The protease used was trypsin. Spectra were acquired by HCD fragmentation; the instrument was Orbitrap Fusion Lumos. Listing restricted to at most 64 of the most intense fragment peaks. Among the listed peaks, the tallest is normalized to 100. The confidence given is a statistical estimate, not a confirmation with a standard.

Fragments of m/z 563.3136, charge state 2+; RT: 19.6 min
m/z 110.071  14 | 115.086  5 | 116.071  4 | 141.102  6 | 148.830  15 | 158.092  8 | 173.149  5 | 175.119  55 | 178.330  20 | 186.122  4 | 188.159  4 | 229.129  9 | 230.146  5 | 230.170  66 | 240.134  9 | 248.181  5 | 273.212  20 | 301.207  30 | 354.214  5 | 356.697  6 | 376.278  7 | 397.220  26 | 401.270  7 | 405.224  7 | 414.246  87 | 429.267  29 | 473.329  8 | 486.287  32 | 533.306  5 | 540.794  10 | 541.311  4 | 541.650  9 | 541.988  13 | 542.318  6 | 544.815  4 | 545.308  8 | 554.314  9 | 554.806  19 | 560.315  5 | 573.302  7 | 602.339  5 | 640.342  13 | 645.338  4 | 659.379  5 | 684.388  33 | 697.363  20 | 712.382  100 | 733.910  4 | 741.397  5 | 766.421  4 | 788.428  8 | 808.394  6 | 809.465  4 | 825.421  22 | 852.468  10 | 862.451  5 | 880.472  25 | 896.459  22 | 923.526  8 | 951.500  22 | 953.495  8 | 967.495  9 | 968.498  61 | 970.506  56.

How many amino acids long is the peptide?
9 residues in total.

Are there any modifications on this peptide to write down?
Yes - a TMT 6/10/11-plex tag on the N-terminus.

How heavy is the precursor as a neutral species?
The m/z less the proton mass (1.00728), all multiplied by 2, is 1124.613 Da.

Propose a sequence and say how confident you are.
(+229.16)-AQGPEPAAR
Match confidence: 99%

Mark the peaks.
712.38 → b5
414.25 → y4
230.17 → cleaved tag
175.12 → y1
684.39 → a5
486.29 → b3
301.21 → b1
429.27 → b2
397.22 → y4-NH3
880.47 → b7
825.42 → y8
697.36 → y7
273.21 → a1
554.81 → prec-NH3(2+)
640.34 → y6
240.13 → PAA internal
229.13 → y2-NH3
554.31 → prec-H2O(2+)
158.09 → y1-NH3
401.27 → a2
808.39 → y8-NH3

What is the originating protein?
Codanin-1 (CDAN1, Q8IWY9), residues 999 to 1007.